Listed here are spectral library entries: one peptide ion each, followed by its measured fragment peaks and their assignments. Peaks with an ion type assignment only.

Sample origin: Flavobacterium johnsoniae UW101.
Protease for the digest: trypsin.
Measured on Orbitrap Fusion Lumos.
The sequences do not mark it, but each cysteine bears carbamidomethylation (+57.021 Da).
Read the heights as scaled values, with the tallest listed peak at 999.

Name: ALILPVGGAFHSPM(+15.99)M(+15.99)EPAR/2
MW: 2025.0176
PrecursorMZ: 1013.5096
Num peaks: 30
157.133 270 a2
175.118 60 y1
185.128 783 b2
254.149 47 internal PVG
298.211 999 b3
311.170 48 internal PVGG
343.207 243 y3
382.207 110 internal PVGGA
411.295 57 b4
472.250 46 y4
529.274 84 internal PVGGAF
776.369 396 y15-CH4SO++
799.372 306 y7-CH4SO
808.367 154 y15++
832.910 87 y16-CH4SO++
863.371 105 y7
864.909 43 y16++
886.404 297 y8-CH4SO
950.402 124 y8
1023.461 220 y9-CH4SO
1087.459 82 y9
1170.529 123 y10-CH4SO
1241.566 45 y11-CH4SO
1298.587 94 y12-CH4SO
1355.606 222 y13-CH4SO
1419.606 68 y13
1454.674 92 y14-CH4SO
1551.725 730 y15-CH4SO
1615.723 153 y15
1664.808 48 y16-CH4SO
Reliability: very strong

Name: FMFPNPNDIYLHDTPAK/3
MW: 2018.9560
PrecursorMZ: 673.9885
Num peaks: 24
184.107 137 internal PN-CO
201.122 52 y2-NH3
212.102 463 internal PN
218.148 63 y2
251.120 999 a2
253.092 65 internal HD
279.115 430 b2
315.202 189 y3
327.129 327 internal PND
416.248 148 y4
440.211 83 internal PNDI
531.274 140 y5
538.226 87 internal PNPND
668.331 280 y6
692.345 314 y12++
740.854 73 y13-NH3++
781.416 201 y7
797.891 71 y14++
871.421 68 y15++
944.480 330 y8
1057.558 86 y9
1172.587 197 y10
1286.625 73 y11
1383.676 421 y12
Reliability: very strong

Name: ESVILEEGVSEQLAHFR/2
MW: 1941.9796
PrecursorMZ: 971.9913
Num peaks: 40
175.118 172 y1
185.164 84 internal VI-CO
199.070 319 b2-H2O
199.180 117 internal IL-CO
213.158 114 internal VI
217.081 201 b2
227.174 197 internal IL
243.133 216 internal LE
259.090 73 internal EE
282.180 84 internal SVI-H2O
285.133 60 internal HF
298.139 873 b3-H2O
300.190 134 internal SVI
316.149 629 b3
322.186 215 y2
327.130 82 internal SEQ-H2O
345.138 62 internal SEQ
372.174 130 internal LEE
401.238 164 a4
411.222 183 b4-H2O
429.232 233 b4
442.216 77 y3-NH3
459.245 234 y3
513.251 75 y4-NH3
524.305 88 b5-H2O
530.280 249 y4
643.366 142 y5
771.422 210 y6
900.464 140 y7
987.495 877 y8
1086.563 292 y9
1143.583 999 y10
1254.614 153 y11-H2O
1272.625 807 y11
1383.654 172 y12-H2O
1401.667 787 y12
1497.730 71 y13-NH3
1514.749 700 y13
1627.831 116 y14
1628.828 140 y14 isotope
Reliability: very strong

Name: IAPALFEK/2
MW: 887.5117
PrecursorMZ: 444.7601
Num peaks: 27
102.054 24 immonium E
120.080 81 immonium F
129.101 245 y1-H2O
130.085 141 y1-NH3
141.101 321 internal AP-CO
147.111 281 y1
157.132 811 a2
169.096 578 internal AP
185.127 488 b2
233.163 71 internal LF-CO
240.133 152 internal APA
249.121 54 internal FE-CO
258.143 194 y2-H2O
261.158 104 internal LF
276.153 220 y2
277.116 128 internal FE
282.180 583 b3
332.195 55 internal ALF
352.700 999 y6++
390.200 48 internal LFE
423.221 545 y3
429.247 200 internal PALF
536.305 548 y4
558.289 126 internal PALFE
607.341 778 y5
704.393 879 y6
775.430 113 y7
Reliability: very strong